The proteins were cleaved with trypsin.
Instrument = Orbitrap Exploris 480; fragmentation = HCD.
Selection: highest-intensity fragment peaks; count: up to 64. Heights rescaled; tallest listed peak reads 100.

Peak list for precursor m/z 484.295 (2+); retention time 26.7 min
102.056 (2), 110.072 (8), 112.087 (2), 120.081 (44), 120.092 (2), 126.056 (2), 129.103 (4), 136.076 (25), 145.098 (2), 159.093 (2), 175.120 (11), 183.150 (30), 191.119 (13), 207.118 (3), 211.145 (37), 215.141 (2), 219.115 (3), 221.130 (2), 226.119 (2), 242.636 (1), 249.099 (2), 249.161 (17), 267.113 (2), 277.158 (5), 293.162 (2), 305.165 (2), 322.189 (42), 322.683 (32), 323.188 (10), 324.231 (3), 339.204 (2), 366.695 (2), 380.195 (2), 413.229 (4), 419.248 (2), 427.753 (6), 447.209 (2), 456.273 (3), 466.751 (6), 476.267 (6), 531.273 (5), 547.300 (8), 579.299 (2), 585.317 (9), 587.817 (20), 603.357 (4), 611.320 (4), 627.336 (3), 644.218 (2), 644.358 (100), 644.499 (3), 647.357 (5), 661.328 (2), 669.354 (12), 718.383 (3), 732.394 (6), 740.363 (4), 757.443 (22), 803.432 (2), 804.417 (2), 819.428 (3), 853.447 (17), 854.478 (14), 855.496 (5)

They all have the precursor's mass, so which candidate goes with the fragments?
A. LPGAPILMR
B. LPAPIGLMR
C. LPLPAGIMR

C, LPLPAGIMR.

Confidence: almost certain, 99%
Matched peaks:
112.087	immonium R-NH3
175.120	y1
183.150	a2
211.145	b2
226.119	internal PAG
322.683	y6^2
324.231	b3
339.204	internal LPAG
419.248	y3
427.753	y8^2
476.267	y4
547.300	y5
627.336	y6-NH3
644.358	y6
757.443	y7